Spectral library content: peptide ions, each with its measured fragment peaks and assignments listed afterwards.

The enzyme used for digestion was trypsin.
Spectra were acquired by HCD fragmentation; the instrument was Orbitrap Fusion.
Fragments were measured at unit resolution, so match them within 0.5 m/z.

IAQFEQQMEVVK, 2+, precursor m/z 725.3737
129.13	78 <y1-H2O+>
130.05	36
147.14	51 <y1+>
157.09	44 <a2+>
175.03	42
185.12	55 <b2+>
200.13	35
228.16	26 <y2-H2O+>
237.17	23
244.10	29
246.16	28 <y2+>
284.18	28
301.12	35
313.21	46 <b3+>
345.19	21 <y3+>
355.14	26
361.07	25
383.13	21
405.18	15
444.25	15
452.27	18
454.22	19
470.24	20
474.24	33 <y4+>
500.25	17
514.80	18
546.17	27
547.20	17
552.27	16
597.32	15
602.35	24
605.33	33 <y5+>
624.47	60
648.30	30
649.45	27
693.03	52
703.90	37
715.51	32
716.44	87 <parent-H2O++>
733.36	50 <y6+>
844.42	32
861.35	61 <y7+>
862.37	48
863.47	32
866.36	47
887.50	32
961.55	22
962.46	21
965.38	48
981.70	19
990.47	55 <y8+>
991.52	26 <y8+ isotope>
1048.54	23
1049.54	18
1064.51	21
1137.44	100 <y9+>
1138.47	45 <y9+ isotope>
1146.63	16
1147.63	21
1148.54	20
1151.65	18
1248.52	44
1265.59	21 <y10+>
1336.52	20 <y11+>
Match confidence: 99%

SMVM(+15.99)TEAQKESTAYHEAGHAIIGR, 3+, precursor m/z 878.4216
129.18	5
130.16	3
136.15	3 <imm(Y)>
143.15	4
175.08	7 <y1+>
191.05	8 <a2+>
219.11	13 <b2+>
232.10	3 <y2+>
242.13	2
246.19	9
247.16	4
276.14	3
318.17	5 <b3+>
326.15	2
345.14	3 <y3+>
396.23	2
457.30	2
465.21	4 <b4+>
509.97	6
529.30	5 <y5+>
530.59	7
531.31	3
538.13	3
538.77	4
605.44	4
624.58	5
649.44	3 <y6-NH3+>
656.38	14
668.81	5
677.10	4
723.61	9 <y7+ or y20+++>
737.52	7
741.79	7 <y14++>
772.70	7
784.45	9
794.43	13 <y8+>
805.72	12 <y22+++>
814.50	10 <b23-H2O+++>
846.54	100 <b15-H2O++>
857.15	29
910.08	4
923.50	9 <y9+>
924.41	5 <y9+ isotope>
925.73	5
969.73	9 <y18++>
970.42	5
1034.32	4
1035.13	6
1060.56	7 <y10+>
1075.75	3
1085.13	17 <y20++>
1086.02	4
1118.33	3
1126.65	9
1145.65	3
1158.70	9 <y21++>
1186.62	5
1187.65	3
1206.52	4
1207.72	4
1223.67	4 <y11+>
1224.58	2 <y11+ isotope>
1509.71	5
1510.63	2
Match confidence: 99%